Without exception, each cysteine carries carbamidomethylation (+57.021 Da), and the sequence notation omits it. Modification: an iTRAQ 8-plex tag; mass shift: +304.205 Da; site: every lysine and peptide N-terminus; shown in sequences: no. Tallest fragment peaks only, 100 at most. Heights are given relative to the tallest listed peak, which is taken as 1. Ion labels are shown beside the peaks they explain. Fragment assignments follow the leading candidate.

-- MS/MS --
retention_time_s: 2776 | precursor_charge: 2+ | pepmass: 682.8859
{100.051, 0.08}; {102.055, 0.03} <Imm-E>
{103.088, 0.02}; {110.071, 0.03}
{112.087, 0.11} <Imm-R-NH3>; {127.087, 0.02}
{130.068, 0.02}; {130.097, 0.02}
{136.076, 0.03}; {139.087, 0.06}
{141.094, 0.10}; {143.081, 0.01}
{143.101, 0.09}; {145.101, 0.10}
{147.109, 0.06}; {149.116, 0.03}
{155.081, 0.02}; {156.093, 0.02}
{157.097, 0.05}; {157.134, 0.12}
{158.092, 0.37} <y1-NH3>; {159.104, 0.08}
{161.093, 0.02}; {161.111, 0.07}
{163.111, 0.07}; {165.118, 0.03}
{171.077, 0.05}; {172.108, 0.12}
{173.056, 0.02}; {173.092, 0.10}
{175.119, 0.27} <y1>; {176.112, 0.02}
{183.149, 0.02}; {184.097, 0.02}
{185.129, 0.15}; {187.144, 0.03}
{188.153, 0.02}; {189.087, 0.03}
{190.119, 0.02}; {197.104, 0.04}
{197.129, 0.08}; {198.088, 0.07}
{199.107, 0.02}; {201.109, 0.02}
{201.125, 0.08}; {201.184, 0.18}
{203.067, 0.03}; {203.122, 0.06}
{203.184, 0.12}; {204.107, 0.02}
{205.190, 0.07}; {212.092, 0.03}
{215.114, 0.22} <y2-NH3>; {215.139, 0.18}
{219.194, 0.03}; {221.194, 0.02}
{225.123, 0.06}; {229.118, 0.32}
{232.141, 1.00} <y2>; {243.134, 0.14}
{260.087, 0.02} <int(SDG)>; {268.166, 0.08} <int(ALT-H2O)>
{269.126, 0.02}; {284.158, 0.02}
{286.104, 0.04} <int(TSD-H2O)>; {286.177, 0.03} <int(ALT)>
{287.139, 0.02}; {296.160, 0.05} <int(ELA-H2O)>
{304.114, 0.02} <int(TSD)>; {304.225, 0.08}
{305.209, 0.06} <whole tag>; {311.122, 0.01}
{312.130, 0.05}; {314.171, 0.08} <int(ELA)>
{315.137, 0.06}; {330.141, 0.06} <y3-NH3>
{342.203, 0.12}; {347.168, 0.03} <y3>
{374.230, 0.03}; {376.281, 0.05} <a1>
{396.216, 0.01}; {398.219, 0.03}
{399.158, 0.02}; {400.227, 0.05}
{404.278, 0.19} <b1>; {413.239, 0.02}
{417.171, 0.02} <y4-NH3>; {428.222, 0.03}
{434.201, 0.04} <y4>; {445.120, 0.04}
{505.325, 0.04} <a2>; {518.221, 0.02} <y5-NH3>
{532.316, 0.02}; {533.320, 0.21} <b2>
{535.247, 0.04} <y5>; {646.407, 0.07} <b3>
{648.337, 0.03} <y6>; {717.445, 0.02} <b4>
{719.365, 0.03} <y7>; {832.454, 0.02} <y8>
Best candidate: VELALTSDGR (99%)
Mods: only the fixed ones
Elemental formula: C51[13C]7H101N16[15N]O20
Matched intensity: 45%
Bond coverage: 9 of 9
Measured neutral mass: 1363.757 Da
Residues the ladder does not order: none

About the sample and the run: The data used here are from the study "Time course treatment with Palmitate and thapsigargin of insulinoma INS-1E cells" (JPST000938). Organism: Rattus rattus. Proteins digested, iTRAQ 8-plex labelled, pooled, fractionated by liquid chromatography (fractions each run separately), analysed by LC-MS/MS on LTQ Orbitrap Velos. Sample details: material: INS-1E insulinoma cells; strain: INS-1E. Digestion was done with trypsin. Instrument and fragmentation method: LTQ Orbitrap Velos, HCD.